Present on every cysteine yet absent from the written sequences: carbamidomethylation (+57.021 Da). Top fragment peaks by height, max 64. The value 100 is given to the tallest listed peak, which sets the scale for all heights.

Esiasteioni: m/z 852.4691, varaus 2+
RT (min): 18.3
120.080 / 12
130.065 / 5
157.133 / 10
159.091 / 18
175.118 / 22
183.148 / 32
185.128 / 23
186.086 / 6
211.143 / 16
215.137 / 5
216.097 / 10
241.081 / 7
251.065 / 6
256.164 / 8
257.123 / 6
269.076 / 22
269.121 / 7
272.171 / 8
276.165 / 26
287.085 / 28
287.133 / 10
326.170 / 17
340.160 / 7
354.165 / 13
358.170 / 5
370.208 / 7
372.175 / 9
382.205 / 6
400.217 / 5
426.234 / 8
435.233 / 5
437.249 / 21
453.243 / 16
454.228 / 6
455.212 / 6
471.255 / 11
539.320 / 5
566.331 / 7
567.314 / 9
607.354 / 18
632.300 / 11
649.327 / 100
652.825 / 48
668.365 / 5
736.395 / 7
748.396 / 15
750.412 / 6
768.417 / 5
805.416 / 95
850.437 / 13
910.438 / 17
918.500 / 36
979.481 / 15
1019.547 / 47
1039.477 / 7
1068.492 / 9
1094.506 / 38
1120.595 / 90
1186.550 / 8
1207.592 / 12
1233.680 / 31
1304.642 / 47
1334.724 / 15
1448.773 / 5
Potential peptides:
#1 LAANTLTTLGVPFETR, high
Calculated monoisotopic mass: 1702.9254 Da
Share of listed intensity explained: 58%
Organism: Dictyostelium discoideum
Measured neutral mass: 1702.924 Da
Residues whose order the peaks leave open: L1-A2, P12-E14
Peaks accounted for:
175.118: y1
276.165: y2
649.327: y5
748.396: y6
805.416: y7
918.500: y8
1019.547: y9
1120.595: y10
1233.680: y11
1334.724: y12
1448.773: y13
185.128: b2
256.164: b3
370.208: b4
471.255: b5
632.300: y5-NH3
453.243: b5-H2O
454.228: b5-NH3
566.331: b6-H2O
567.314: b6-NH3
668.365: b7-NH3
768.417: b8-H2O
157.133: a2
186.086: internal AN
215.137: internal TL
216.097: internal NT
257.123: internal AAN
269.121: internal ANT-H2O
287.133: internal ANT
358.170: internal AANT
400.217: internal ANTL
120.080: imm. F

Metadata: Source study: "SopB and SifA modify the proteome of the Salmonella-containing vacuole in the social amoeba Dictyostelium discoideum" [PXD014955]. Species in the dataset: Dictyostelium discoideum and Salmonella enterica subsp. enterica serovar Typhimurium str. 14028S. Sample details: fraction: gel slice 3. Enzyme: trypsin. The mass spectrometer used was Q Exactive, with HCD as the fragmentation method.